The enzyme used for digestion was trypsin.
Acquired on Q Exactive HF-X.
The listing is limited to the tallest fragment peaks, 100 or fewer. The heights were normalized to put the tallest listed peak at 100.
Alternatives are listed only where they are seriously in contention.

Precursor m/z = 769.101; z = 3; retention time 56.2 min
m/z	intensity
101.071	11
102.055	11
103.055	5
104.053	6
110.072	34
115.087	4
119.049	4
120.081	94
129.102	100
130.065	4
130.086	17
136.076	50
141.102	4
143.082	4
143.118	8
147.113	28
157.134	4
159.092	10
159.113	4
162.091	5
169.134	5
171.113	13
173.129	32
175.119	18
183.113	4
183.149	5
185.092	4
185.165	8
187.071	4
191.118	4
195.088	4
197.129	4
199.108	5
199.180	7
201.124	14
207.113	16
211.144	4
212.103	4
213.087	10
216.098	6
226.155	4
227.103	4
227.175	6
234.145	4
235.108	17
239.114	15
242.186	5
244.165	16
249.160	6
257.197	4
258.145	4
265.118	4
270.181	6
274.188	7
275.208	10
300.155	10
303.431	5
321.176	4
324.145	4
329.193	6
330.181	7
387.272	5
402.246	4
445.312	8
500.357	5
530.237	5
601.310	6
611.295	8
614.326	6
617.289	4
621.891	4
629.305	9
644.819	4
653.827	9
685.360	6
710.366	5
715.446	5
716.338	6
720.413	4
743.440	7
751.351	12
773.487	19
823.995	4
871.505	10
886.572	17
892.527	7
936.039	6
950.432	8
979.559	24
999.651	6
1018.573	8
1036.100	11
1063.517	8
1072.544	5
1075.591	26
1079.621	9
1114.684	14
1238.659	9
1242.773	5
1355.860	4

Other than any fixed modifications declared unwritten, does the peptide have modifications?
Negative.

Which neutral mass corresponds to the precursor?
By the relation M = (m/z − 1.00728) × 3, M is 2304.281 Da.

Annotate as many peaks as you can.
147.113 -> y1; 275.208 -> y2; 445.312 -> y4; 773.487 -> y7; 886.572 -> y8; 999.651 -> y9; 1114.684 -> y10; 1242.773 -> y11; 621.891 -> y11^2; 1355.860 -> y12; 823.995 -> y14^2; 892.527 -> y15^2; 936.039 -> y16^2; 979.559 -> y17^2; 1036.100 -> y18^2; 1079.621 -> y19^2; 235.108 -> b2; 950.432 -> b8; 1063.517 -> b9; 653.827 -> b11^2; 710.366 -> b12^2; 129.102 -> y1-H2O; 130.086 -> y1-NH3; 257.197 -> y2-H2O; 330.181 -> b3-H2O; 644.819 -> b11-H2O^2; 207.113 -> a2; 143.118 -> int. LG-CO; 171.113 -> int. LG; 173.129 -> int. SI-CO; 183.113 -> int. SI-H2O; 199.180 -> int. IL-CO; 201.124 -> int. SI; 216.098 -> int. SQ; 227.175 -> int. IL; 242.186 -> int. LK; 101.071 -> immonium Q; 110.072 -> immonium H; 120.081 -> immonium F; 136.076 -> immonium Y

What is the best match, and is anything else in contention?
FSISSHYQLKDILSQLGIKK
Confidence in the match: near certain, 99%

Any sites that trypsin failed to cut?
The enzyme failed to cut after K10 and K19, giving a count of 2.